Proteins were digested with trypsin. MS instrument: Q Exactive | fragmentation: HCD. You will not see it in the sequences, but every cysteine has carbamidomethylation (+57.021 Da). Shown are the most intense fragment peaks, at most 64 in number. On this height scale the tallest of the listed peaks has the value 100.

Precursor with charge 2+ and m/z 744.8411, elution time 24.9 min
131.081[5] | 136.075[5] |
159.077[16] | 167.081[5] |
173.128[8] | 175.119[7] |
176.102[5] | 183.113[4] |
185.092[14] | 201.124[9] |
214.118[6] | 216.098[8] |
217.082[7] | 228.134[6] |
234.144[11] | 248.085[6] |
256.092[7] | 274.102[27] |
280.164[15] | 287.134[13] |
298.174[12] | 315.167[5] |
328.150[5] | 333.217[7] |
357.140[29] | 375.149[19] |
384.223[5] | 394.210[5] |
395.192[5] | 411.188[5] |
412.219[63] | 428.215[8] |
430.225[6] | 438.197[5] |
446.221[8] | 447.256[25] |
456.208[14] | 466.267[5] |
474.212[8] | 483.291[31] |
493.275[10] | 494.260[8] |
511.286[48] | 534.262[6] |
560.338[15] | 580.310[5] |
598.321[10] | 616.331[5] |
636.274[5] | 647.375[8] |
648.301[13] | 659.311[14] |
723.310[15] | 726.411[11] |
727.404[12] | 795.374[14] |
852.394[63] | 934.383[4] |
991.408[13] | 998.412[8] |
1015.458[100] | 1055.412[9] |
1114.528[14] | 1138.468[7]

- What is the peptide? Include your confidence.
  TGDTVYGFNSNTGR (confidence 99%)

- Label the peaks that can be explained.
  131.081 [a2] | 136.075 [Y immonium] | 159.077 [b2] | 173.128 [internal TV-CO] | 175.119 [y1] | 183.113 [internal TV-H2O] | 201.124 [internal TV] | 216.098 [internal NT] | 217.082 [internal DT] | 256.092 [b3-H2O] | 274.102 [b3] | 357.140 [b4-H2O] | 375.149 [b4] | 446.221 [a5] | 456.208 [b5-H2O] | 474.212 [b5] | 534.262 [y5] | 648.301 [y6] | 795.374 [y7] | 852.394 [y8] | 1015.458 [y9] | 1114.528 [y10] | 1138.468 [b11-H2O]

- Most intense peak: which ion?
  The ion observed at m/z 1015.458 is y9. It represents the last 9 residues (YGFNSNTGR), charge 1+.

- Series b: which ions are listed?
  b2, b3, b4 and b5.

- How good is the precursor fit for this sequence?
  Since the calculated m/z is 744.8393, the error works out to +2.4 ppm.